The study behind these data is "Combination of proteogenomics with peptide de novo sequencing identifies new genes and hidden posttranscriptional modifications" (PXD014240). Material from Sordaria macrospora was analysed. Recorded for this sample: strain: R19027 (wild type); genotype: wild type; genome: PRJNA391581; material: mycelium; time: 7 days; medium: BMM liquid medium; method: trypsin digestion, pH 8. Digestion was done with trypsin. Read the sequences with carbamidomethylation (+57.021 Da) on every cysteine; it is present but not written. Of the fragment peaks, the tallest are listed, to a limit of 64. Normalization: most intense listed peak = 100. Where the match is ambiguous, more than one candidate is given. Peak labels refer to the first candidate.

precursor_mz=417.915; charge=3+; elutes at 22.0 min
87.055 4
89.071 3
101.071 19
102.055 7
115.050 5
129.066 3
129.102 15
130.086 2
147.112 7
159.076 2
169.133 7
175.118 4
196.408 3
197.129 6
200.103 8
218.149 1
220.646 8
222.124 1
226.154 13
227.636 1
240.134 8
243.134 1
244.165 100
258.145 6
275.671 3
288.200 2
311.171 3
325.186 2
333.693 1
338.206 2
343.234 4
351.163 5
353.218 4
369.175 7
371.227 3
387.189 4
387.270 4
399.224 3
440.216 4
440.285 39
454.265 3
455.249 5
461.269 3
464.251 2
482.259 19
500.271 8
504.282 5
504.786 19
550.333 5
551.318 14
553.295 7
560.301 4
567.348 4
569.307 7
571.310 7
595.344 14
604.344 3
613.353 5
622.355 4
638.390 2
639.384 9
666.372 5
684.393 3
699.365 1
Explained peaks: y1-H2O 129.102; y1-NH3 130.086; y1 147.112; y4-H2O(2+) 220.646; b2 226.154; y2 244.165; y4-H2O 440.285; b9(2+) 454.265; y9-H2O(2+) 461.269; b10(2+) 504.786; int PSGPLV 551.318
Suggested sequence: KPSGPLVDLTPK (more likely than not, 80%)
Observed mass: 1250.723 Da